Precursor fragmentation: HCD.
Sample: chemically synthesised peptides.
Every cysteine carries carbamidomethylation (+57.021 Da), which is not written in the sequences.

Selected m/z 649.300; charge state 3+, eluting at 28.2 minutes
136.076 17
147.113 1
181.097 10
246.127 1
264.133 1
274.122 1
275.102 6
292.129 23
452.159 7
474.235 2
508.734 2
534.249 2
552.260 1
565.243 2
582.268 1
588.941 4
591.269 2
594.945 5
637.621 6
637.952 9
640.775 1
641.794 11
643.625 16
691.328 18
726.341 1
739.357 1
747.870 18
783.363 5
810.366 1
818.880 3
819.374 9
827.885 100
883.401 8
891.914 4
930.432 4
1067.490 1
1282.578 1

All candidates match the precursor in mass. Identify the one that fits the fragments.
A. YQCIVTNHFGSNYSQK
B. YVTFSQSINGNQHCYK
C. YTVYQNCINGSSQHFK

A fits best. Ion matches (b and y): 18 for A, 3 for B and 2 for C.

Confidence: high
Marked peaks:
136.076	imm Y
147.113	y1
264.133	a2
274.122	b2-H2O
275.102	b2-NH3
292.129	b2
452.159	b3
474.235	int CIVT
508.734	b8++
534.249	y9++
552.260	y14+++
565.243	b4
582.268	b9++
591.269	y10++
594.945	y15+++
641.794	y11++
643.625	precursor-NH3+++
691.328	y12++
726.341	y6
739.357	y13-NH3++
747.870	y13++
783.363	y7
818.880	y14-H2O++
819.374	y14-NH3++
827.885	y14++
883.401	y15-NH3++
891.914	y15++
930.432	y8
1067.490	y9
1282.578	y11